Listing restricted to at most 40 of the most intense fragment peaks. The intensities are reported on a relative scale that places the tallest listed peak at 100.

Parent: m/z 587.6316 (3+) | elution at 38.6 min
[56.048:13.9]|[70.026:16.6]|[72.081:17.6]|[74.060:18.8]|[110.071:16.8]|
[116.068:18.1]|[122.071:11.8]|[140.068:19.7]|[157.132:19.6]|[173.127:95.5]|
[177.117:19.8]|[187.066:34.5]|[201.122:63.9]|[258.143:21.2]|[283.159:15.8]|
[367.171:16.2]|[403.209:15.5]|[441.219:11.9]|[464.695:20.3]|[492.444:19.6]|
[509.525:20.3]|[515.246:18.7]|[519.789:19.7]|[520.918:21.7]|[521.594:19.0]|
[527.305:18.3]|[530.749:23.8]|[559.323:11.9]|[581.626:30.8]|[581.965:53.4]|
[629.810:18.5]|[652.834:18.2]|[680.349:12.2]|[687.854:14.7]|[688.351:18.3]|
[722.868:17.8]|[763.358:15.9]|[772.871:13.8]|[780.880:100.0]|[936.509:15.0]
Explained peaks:
  403.209 y(3)+
  936.509 y(8)+
  687.854 y(12)++
  780.880 y(14)++
  520.918 y(14)+++
  201.122 b(2)+
  258.143 b(3)+
  74.060 a(1)+
  173.127 a(2)+
  581.626 precursor-H2O+++
  72.081 V immonium
  110.071 H immonium
  581.965 precursor-H2O+++ isotope
  688.351 y(12)++ isotope
Suggested sequence: TVGEAHETPHSLVPMR
Est. probability: 0.90
Theoretical neutral mass: 1759.8676 Da
Mass error: +3.1 ppm
Cleavages seen: 5 of 15
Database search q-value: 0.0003

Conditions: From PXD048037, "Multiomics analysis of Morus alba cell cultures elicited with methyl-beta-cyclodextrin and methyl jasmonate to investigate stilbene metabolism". The sample comes from Morus alba. The protease used was trypsin. Tandem mass spectra were obtained on 6550 iFunnel Q-TOF LC/MS by means of CID fragmentation.